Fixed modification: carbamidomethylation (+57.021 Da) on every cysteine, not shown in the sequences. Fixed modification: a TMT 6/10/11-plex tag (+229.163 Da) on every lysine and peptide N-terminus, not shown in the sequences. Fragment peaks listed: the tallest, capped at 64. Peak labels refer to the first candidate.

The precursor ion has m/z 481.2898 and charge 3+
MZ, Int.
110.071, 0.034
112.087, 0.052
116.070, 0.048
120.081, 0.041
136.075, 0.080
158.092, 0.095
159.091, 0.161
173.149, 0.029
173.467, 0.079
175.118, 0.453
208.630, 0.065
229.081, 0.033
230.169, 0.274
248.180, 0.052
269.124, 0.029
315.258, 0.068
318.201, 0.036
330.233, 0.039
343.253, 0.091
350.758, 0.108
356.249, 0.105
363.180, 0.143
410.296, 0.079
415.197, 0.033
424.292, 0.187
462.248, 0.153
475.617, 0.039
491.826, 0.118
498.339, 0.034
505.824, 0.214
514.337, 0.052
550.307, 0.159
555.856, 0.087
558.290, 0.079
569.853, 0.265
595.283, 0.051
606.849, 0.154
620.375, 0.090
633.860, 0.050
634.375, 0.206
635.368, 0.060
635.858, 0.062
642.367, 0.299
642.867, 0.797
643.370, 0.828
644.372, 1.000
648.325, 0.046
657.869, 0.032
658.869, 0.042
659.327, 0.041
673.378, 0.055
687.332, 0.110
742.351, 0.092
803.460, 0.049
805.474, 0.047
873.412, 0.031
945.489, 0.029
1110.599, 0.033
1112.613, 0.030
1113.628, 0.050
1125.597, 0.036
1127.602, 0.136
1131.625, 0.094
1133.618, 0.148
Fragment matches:
m/z 175.118: y1 +R
m/z 595.283: y4 +YQE
m/z 742.351: y5 +F
m/z 550.307: y6^2 +K
m/z 343.253: b1 +I
m/z 350.758: b2^2 +K
m/z 424.292: b3^2 +F
m/z 505.824: b4^2 +Y
m/z 569.853: b5^2 +Q
m/z 634.375: b6^2 +E
m/z 158.092: y1-17
m/z 415.197: y3-17
m/z 315.258: a1
m/z 475.617: precursor-17^3
m/z 112.087: imm. R-17
m/z 120.081: imm. F
m/z 136.075: imm. Y
m/z 230.169: tag ion
Candidate: IKFYQER (99%)
PTMs: only the fixed ones
Molecular formula: C62[13C]8H110N14[15N]2O16
Mass error: -1.3 ppm
Bonds covered: 6 of 6
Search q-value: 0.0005
Protein match: Glyceraldehyde-3-phosphate dehydrogenase (CTHT_0004880, G0RXZ8)
Species: Chaetomium thermophilum
Precursor neutral mass: 1440.848 Da
Residues the ladder does not order: none

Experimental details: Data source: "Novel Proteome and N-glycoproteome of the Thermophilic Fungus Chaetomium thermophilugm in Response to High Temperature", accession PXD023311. The sample was obtained from Thermochaetoides thermophila. Sample conditions: strain: CGMCC 3.17990; material: mycelium; medium: CCM medium; time: 3 days growth; temperature: 30, 50 and 55 °C mixed in one TMT set; fraction: 8. Digestion was done with trypsin. Tandem mass spectra were obtained on Q Exactive Plus by means of HCD fragmentation.